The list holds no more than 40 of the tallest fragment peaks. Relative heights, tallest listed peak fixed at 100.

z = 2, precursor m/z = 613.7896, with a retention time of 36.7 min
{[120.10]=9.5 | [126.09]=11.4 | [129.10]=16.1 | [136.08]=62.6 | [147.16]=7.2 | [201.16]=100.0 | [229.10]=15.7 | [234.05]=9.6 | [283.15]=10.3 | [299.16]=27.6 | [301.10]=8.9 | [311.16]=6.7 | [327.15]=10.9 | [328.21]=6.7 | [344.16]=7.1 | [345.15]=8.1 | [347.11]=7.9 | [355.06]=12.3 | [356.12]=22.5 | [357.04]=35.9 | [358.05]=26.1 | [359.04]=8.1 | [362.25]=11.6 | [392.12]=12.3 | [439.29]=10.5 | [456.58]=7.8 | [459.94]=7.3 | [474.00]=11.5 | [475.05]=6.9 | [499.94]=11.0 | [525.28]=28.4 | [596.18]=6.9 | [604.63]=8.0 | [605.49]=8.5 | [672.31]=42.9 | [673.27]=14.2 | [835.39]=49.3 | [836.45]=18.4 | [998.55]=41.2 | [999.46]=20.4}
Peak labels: 120.10 imm F | 129.10 y1-H2O | 136.08 imm Y | 147.16 y1 | 201.16 a2 | 229.10 b2 | 234.05 y2 | 344.16 y3-H2O | 345.15 y3-NH3 | 362.25 y3 | 392.12 b3 | 499.94 y7^2+ | 525.28 y4 | 604.63 parent-H2O^2+ | 672.31 y5 | 673.27 y5 iso1 | 835.39 y6 | 836.45 y6 iso1 | 998.55 y7 | 999.46 y7 iso1
Best hit: DIYYFYQSK
Reliability: very high
Other possibilities: -
Modifications: none | Elemental formula: C60H79N11O17 | Calculated mass: 1225.5655 Da | Precursor error: -0.7 ppm | Matched intensity: 66% | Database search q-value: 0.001 | Protein: cellulase (Ccel_1239, B8I0M0) | Taxon: Ruminiclostridium cellulolyticum | Residues whose order the peaks leave open: D1-I2

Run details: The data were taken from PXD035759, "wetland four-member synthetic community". Digestion: trypsin. MS/MS on LTQ Orbitrap Elite, fragmentation by HCD. Low-resolution MS/MS; allow 0.5 m/z on fragment masses.